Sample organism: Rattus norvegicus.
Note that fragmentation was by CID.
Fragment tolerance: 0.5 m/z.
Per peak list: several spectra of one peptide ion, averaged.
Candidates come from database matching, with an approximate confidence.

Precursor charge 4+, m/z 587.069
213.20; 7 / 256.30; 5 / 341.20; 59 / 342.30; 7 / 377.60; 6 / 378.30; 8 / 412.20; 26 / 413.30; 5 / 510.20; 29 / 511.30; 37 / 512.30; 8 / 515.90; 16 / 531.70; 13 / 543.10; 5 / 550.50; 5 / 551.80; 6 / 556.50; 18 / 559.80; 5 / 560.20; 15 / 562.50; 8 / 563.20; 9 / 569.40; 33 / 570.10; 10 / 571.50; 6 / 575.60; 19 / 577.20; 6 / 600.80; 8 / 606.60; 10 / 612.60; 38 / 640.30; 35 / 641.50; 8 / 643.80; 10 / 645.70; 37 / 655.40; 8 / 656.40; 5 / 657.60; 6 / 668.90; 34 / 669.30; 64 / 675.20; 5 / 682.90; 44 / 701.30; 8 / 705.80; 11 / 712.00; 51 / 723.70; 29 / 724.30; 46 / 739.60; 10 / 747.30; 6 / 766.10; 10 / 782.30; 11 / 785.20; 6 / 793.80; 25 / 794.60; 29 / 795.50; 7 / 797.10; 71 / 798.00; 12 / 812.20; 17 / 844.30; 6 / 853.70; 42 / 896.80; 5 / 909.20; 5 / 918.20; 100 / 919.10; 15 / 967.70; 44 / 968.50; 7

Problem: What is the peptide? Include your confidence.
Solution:
#1 VLWEPHKPFTIEDIEVAPPK [99%]

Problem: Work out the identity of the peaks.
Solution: b2 (213.20) | y5++ (256.30) | y3 (341.20) | y4 (412.20) | y4 isotope (413.30) | b4-H2O (510.20) | y5 (511.30) | y5 isotope (512.30) | b13+++ (531.70) | b14+++ (569.40) | b15+++ (612.60) | y6 (640.30) | b16+++ (645.70) | b17+++ (669.30) | y18+++ (712.00) | b12++ (739.60) | b13++ (797.10) | b14++ (853.70) | b15++ (918.20) | b16++ (967.70)